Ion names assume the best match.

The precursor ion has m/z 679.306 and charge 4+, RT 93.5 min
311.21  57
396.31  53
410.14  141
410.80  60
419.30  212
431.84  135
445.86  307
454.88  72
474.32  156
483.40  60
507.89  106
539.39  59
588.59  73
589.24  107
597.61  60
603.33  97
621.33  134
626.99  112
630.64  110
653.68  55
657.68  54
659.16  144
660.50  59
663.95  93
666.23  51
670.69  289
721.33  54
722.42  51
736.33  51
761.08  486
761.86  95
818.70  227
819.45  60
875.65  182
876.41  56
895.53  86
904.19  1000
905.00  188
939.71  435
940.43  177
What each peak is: b(2) at 474.32; y(11)^3 at 507.89; b(3)-H2O or y(14)^3 at 603.33; b(3) at 621.33; y(15)^3 at 626.99; y(16)^3 at 660.50; b(4) at 736.33; y(11)^2 at 761.08; y(12)^2 at 818.70; y(13)^2 at 875.65; y(14)^2 at 904.19; y(15)^2 at 939.71
Leading candidate: (tmt)-MIM(ox)DTAGNDPYC(cam)FVEFHEHR
Probability correct: 0.55
Next best: (tmt)-M(ox)IMDTAGNDPYC(cam)FVEFHEHR (prob. 0.30)
From protein: Cytotoxic granule associated RNA binding protein TIA1 (TIA1, P31483)
Protein's organism: Homo sapiens

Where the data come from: The sample was sourced from Homo sapiens. The sample: run type: fraction series; strain: Jurkat; material: cells; health: T-cell acute lymphoblastic leukemia cell line; time: 4 hours; tmt channels: vehicle (DMSO) x3, ALV1 1 µM, ALV2 1 µM; fraction: 6. The proteins were cleaved with trypsin. Acquisition: CID on Orbitrap Fusion Lumos. Fragments were measured at unit resolution, so match them within 0.5 m/z.